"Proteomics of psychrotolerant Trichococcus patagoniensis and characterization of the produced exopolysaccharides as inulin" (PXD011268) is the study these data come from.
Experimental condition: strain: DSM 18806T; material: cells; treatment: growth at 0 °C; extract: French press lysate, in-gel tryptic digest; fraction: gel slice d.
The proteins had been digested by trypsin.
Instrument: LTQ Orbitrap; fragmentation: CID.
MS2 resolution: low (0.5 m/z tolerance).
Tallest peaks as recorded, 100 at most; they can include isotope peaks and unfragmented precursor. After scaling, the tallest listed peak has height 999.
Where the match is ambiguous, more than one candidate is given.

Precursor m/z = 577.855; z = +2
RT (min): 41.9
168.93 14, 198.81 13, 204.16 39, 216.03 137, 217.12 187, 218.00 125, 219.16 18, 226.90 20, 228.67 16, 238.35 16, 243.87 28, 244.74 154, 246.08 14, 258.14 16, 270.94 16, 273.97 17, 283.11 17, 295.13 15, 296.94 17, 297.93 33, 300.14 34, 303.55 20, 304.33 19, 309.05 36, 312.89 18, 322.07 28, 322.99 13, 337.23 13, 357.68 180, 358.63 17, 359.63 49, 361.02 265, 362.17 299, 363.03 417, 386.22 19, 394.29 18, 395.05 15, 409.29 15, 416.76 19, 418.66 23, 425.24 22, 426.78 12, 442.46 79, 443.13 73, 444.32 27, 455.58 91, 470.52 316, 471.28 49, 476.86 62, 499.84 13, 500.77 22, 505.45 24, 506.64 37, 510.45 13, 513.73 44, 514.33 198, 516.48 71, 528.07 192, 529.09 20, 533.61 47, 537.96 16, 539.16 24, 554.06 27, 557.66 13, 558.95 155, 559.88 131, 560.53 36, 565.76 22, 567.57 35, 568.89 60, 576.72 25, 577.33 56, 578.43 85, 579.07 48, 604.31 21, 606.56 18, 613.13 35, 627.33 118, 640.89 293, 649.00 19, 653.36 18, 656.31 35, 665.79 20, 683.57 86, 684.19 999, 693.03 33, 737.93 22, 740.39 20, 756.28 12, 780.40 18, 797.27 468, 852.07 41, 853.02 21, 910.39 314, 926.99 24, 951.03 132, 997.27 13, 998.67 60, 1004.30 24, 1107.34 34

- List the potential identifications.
  LMILGIPNVGK [99%]

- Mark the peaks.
  514.33 [y5], 627.33 [y6 +I], 684.19 [y7 +G], 797.27 [y8 +L], 910.39 [y9 +I], 455.58 [y9++], 244.74 [b2 +LM], 528.07 [b5 +ILG], 217.12 [a2], 443.13 [a4], 529.09 [b5 M+1]

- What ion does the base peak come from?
  You are looking at y7 at m/z 684.19, which corresponds to the last 7 residues (GIPNVGK), charge 1+.

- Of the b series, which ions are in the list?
  b2 and b5.

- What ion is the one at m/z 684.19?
  The m/z 684.19 peak is y7, meaning the last 7 residues (GIPNVGK), charge 1+.